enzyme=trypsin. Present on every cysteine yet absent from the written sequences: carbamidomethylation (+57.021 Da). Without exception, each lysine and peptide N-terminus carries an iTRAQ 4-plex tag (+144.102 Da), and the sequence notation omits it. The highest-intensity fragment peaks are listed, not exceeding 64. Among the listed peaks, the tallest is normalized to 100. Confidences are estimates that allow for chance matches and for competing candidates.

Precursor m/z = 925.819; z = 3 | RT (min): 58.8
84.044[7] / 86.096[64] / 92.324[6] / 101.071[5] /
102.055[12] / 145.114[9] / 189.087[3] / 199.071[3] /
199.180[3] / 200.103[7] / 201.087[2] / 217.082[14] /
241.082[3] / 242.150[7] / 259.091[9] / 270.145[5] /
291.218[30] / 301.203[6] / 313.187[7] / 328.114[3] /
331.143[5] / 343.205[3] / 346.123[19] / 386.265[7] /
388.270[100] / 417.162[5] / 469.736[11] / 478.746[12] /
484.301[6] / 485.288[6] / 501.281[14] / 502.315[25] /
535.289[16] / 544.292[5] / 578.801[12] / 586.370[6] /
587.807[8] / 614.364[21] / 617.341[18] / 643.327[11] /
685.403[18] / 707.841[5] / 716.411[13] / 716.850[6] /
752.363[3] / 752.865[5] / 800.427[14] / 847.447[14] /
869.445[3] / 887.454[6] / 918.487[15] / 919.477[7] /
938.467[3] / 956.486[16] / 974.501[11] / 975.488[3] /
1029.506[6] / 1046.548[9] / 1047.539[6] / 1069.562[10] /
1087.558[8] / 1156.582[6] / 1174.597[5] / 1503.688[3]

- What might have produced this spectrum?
  ELNLADSSLSEEALIQAMVDNPK (99%)

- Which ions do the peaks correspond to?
  84.044 E-18 immonium; 86.096 L/I immonium; 101.071 Q immonium; 102.055 E immonium; 189.087 internal-SE-28; 199.071 internal-SE-18; 200.103 internal-QA; 201.087 internal-EA; 217.082 internal-SE; 241.082 internal-EE-18; 242.150 internal-IQ; 259.091 internal-EE; 291.218 y1; 313.187 internal-IQA; 328.114 internal-SEE-18; 331.143 internal-QAM; 346.123 internal-SEE; 388.270 y2; 417.162 internal-SEEA; 484.301 y3-18; 485.288 y3-17; 501.281 b3; 502.315 y3; 586.370 a4; 614.364 b4; 617.341 y4; 685.403 b5; 716.411 y5; 800.427 b6; 847.447 y6; 869.445 b7-18; 887.454 b7; 918.487 y7; 956.486 b8-18; 974.501 b8; 1029.506 y8-17; 1046.548 y8; 1069.562 b9-18; 1087.558 b9; 1156.582 b10-18; 1174.597 b10

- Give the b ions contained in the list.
  b3, b4, b5, b6, b7, b8, b9 and b10.

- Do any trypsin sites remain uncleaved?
  No missed cleavages.

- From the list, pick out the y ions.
  y1, y2, y3, y4, y5, y6, y7 and y8.

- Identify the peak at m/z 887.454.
  The signal at m/z 887.454 is annotated b7: the first 7 residues (ELNLADS), charge 1+.